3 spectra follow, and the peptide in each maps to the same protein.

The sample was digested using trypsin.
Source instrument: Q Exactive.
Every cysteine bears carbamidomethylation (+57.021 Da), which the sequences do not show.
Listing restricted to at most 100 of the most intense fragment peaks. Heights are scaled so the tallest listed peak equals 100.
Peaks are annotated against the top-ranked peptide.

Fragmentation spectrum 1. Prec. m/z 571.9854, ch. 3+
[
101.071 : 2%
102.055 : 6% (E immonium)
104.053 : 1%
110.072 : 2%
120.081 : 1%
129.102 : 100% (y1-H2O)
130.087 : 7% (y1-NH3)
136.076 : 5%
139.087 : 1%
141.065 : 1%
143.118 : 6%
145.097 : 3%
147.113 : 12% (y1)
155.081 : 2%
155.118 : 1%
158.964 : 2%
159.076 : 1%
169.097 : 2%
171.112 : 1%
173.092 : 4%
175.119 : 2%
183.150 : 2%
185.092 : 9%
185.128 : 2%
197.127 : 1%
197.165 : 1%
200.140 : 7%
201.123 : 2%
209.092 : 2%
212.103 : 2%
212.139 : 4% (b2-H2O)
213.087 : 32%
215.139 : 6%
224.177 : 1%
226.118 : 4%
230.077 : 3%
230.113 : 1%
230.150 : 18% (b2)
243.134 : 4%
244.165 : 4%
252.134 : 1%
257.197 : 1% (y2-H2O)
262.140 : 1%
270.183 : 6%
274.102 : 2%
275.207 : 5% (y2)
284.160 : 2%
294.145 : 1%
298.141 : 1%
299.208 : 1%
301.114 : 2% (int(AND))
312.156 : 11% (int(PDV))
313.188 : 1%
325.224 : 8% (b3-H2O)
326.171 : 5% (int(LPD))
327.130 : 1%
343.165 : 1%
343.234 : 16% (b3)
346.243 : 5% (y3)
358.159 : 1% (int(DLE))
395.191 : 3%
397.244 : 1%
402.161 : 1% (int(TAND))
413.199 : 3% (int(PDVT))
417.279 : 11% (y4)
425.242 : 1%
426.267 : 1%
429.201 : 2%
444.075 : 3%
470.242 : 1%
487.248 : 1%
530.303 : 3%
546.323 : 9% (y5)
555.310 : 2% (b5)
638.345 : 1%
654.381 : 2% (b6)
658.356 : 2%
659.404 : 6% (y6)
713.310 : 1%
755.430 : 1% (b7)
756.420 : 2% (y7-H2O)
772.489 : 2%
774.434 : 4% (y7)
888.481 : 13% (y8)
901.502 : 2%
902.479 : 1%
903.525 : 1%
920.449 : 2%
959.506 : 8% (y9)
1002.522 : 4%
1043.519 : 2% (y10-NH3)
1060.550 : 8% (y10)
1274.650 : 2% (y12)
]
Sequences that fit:
1. TKLPDVTANDLEAAKK (near certain, 99%)

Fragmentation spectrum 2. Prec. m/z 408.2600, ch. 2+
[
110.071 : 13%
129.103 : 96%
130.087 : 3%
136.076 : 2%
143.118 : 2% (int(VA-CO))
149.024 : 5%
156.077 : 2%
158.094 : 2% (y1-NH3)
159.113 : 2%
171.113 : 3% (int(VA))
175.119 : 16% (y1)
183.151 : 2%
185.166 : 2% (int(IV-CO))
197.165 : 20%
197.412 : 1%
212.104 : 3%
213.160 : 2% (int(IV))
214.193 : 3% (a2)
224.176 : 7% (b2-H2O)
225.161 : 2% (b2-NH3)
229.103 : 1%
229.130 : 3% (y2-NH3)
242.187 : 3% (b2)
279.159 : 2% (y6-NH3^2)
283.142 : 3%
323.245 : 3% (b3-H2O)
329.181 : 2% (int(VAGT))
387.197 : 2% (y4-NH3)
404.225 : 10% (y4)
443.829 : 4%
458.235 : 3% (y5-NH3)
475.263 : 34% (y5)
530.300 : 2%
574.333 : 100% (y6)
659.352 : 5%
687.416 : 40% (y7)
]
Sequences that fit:
1. KIVAGTAR (near certain, 99%)

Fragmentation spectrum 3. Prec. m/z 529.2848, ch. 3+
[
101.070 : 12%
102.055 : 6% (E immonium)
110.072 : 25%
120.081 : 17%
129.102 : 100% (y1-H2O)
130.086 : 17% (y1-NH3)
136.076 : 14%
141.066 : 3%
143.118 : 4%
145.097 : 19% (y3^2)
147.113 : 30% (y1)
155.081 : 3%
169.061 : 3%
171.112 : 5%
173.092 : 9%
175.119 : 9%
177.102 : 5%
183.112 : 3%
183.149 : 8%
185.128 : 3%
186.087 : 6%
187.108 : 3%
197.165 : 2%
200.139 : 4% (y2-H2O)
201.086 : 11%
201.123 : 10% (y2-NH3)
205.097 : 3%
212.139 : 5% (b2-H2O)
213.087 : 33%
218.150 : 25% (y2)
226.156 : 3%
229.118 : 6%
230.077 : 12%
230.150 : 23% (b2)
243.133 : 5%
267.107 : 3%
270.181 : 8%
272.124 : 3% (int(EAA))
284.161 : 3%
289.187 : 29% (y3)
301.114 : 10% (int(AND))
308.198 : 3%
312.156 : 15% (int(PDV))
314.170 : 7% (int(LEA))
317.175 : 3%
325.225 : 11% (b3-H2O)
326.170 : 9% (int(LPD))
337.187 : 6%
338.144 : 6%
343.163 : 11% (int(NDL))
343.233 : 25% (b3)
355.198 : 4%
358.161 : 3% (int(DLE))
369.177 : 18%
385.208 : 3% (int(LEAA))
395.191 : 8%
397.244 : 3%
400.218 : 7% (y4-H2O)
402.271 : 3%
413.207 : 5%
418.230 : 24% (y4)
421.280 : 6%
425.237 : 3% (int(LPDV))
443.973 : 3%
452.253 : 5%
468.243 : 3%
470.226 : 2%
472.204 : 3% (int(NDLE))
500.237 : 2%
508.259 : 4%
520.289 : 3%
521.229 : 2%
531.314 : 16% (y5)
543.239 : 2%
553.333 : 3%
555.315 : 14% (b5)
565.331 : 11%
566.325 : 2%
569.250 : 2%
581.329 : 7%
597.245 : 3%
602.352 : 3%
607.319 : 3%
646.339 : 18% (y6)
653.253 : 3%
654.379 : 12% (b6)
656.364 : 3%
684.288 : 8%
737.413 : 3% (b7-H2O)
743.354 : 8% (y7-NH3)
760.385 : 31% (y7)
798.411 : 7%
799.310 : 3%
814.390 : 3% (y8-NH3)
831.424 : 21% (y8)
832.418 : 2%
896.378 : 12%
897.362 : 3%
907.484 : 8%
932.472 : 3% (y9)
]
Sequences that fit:
1. TKLPDVTANDLEAAK (near certain, 99%)
Probable second peptide in the scan: KPEPIQPDYWCR/3 at m/z 530.26, with 175.119: y1; 226.156: b2; 355.198: b3; 452.253: b4; 521.229: y3; 565.331: b5; 684.288: y4; 896.378: y6

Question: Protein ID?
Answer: Large ribosomal subunit protein uL11 (rplK, A0A0B7GUF1, Treponema phagedenis).

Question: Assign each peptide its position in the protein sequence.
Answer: TKLPDVTANDLEAAK (113-127), TKLPDVTANDLEAAKK (113-128), KIVAGTAR (128-135).

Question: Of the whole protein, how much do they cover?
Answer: Covered residues: 23/143 (16%).